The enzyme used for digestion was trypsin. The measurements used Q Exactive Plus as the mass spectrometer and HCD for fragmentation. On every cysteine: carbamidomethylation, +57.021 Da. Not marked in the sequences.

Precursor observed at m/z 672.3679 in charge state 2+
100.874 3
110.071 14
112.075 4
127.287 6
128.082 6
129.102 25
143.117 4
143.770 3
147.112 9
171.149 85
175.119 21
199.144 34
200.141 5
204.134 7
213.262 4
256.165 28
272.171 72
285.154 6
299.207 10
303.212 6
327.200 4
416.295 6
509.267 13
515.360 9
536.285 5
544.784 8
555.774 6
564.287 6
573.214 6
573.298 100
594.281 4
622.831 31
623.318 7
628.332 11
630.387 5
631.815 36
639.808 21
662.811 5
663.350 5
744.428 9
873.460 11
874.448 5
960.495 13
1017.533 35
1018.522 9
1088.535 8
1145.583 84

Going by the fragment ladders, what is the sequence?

The precursor m/z of 672.3679 at charge 2+ translates to a neutral mass of 1342.721 Da.

The y series goes from the C-terminus, and its starting value is water plus a proton (19.018):
y1 175.119: +156.101 = R
y2 303.212: +128.093 = K
y3 416.295: +113.083 = L/I
y4 515.360: +99.065 = V
y5 630.387: +115.027 = D
y6 744.428: +114.041 = N
y7 873.460: +129.032 = E
y8 960.495: +87.035 = S
y9 1017.533: +57.038 = G
y? 1145.583: +128.050 = a gap that fits Q, or A + G (order open)
Going from the last y ion to the whole peptide (MH+): 198.15 = a gap consistent with V + V

b series from the N-terminal end, starting value H+ (1.007):
b2 199.144: +198.137 = a gap consistent with V + V
b3 256.165: +57.021 = G
b4 327.200: +71.035 = A

These singly charged ions give only part of the sequence: {198.137}GAGSENDVLKR. I and L are not distinguished.

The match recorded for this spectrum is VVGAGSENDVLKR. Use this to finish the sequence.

VV accounts for the 198.137 gap (calc. 198.137).
The whole peptide comes to 1342.720 Da, against 1342.721 measured.

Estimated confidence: 99%
Explained peaks: a2 at 171.149; y1 at 175.119; b2 at 199.144; b3 at 256.165; VGAG internal at 285.154; a4 at 299.207; y2 at 303.212; b4 at 327.200; y3 at 416.295; y9^2+ at 509.267; y4 at 515.360; y10-17^2+ at 536.285; y10^2+ at 544.784; y11-18^2+ at 564.287; y11^2+ at 573.298; y12^2+ at 622.831; y5 at 630.387; precursor-18^2+ at 663.350; y6 at 744.428; y7 at 873.460; y8 at 960.495; y9 at 1017.533; y11 at 1145.583